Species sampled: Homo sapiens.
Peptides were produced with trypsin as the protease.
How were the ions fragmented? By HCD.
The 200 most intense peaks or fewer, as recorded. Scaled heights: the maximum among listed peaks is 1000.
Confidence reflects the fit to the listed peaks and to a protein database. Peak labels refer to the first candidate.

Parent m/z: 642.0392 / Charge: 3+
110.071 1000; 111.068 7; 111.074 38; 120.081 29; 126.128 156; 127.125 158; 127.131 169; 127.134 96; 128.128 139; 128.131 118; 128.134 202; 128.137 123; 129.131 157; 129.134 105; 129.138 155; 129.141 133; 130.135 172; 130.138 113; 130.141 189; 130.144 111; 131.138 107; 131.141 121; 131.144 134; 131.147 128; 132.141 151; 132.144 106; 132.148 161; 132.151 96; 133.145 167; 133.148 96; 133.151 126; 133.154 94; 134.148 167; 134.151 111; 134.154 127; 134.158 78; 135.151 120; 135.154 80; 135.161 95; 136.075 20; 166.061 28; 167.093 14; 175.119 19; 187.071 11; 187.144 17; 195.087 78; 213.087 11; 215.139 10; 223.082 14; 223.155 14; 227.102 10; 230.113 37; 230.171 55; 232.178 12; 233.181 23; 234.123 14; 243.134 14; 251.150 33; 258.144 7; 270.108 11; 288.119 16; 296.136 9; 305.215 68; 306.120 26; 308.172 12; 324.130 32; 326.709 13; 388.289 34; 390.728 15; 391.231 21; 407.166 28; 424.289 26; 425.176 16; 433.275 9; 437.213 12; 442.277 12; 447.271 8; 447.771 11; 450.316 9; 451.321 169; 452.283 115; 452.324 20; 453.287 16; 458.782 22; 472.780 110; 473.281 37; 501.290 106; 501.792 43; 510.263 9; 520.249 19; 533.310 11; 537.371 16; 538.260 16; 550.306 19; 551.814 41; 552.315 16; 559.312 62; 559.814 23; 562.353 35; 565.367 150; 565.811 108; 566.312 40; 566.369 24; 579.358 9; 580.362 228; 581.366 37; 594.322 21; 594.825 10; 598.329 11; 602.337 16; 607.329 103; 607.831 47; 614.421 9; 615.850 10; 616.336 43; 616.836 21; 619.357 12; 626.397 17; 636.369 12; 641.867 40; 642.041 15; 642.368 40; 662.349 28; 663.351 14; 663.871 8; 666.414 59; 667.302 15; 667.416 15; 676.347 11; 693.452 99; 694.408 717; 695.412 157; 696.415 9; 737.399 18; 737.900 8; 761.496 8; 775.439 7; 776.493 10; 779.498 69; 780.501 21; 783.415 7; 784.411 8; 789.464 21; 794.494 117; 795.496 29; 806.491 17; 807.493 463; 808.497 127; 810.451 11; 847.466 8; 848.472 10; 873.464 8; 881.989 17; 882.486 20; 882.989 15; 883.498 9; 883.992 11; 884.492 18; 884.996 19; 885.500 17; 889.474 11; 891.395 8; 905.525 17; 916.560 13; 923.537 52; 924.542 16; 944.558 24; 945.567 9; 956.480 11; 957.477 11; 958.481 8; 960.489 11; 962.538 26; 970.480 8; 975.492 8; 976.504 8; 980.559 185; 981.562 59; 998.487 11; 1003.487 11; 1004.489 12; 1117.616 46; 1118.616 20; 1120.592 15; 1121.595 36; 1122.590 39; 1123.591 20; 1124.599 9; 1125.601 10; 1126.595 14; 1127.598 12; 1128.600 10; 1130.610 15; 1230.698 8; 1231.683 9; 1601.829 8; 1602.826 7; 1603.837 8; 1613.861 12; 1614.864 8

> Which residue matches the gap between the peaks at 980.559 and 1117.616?
Delta = 137.057; match: histidine (H) (residue mass 137.059).

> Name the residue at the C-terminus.
K, lysine.

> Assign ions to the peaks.
110.071 = imm(H); 111.074 = imm(H) M+1; 120.081 = imm(F); 126.128 = reporter; 127.125 = reporter; 127.131 = reporter; 127.134 = reporter; 128.128 = reporter; 128.131 = reporter; 128.134 = reporter; 128.137 = reporter; 129.131 = reporter; 129.134 = reporter; 129.138 = reporter; 129.141 = reporter; 130.135 = reporter; 130.138 = reporter; 130.141 = reporter; 130.144 = reporter; 131.138 = reporter; 131.141 = reporter; 131.144 = reporter; 131.147 = reporter; 132.141 = reporter; 132.144 = reporter; 132.148 = reporter; 132.151 = reporter; 133.145 = reporter; 133.148 = reporter; 133.151 = reporter; 133.154 = reporter; 134.148 = reporter; 134.151 = reporter; 134.154 = reporter; 134.158 = reporter; 135.151 = reporter; 135.154 = reporter; 135.161 = reporter; 167.093 = int HG-CO; 187.071 = int GE; 187.144 = int TI-CO; 195.087 = int HG; 215.139 = int TI; 223.155 = int IH-CO; 243.134 = int LE; 251.150 = int IH; 270.108 = int GET-H2O; 288.119 = int GET; 305.215 = cleaved tag; 306.120 = int HGE-H2O; 308.172 = int IHG; 324.130 = int HGE; 424.289 = a1; 425.176 = int HGET; 437.213 = int EIHG; 451.321 = y1; 452.283 = b1; 452.324 = y1 M+1; 453.287 = b1 M+1; 472.780 = b5^2+; 473.281 = b5^2+ M+1; 501.290 = b6^2+; 501.792 = b6^2+ M+1; 537.371 = a2; 550.306 = y7-H2O^2+; 559.312 = y7^2+; 559.814 = y7^2+ M+1; 562.353 = y2-H2O; 565.367 = b2; 565.811 = b7^2+; 566.312 = b7^2+ M+1; 566.369 = b2 M+1; 580.362 = y2; 581.366 = y2 M+1; 607.329 = b8-H2O^2+; 607.831 = b8-H2O^2+ M+1; 615.850 = y8^2+; 616.336 = b8^2+; 616.836 = b8^2+ M+1; 636.369 = precursor-NH3^3+; 642.041 = precursor^3+; 663.871 = b9-H2O^2+; 666.414 = a3; 667.416 = a3 M+1; 693.452 = y3; 694.408 = b3; 695.412 = b3 M+1; 696.415 = b3 M+2; 737.399 = b10^2+; 737.900 = b10^2+ M+1; 779.498 = a4; 780.501 = a4 M+1; 794.494 = y4; 795.496 = y4 M+1; 807.493 = b4; 808.497 = b4 M+1; 905.525 = y5-H2O; 916.560 = a5; 923.537 = y5; 924.542 = y5 M+1; 944.558 = b5; 945.567 = b5 M+1; 980.559 = y6; 981.562 = y6 M+1; 1117.616 = y7; 1118.616 = y7 M+1; 1130.610 = b7; 1230.698 = y8

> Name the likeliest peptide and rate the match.
[+304.2071]-FLEIHGETIEK[+304.2071]
Confidence: 0.99

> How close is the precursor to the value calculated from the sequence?
m/z calculated: 642.0394. Resulting error: -0.3 ppm.

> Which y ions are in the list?
y1, y2, y3, y4, y5, y6, y7 and y8.

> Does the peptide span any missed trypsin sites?
Missed cleavages: none.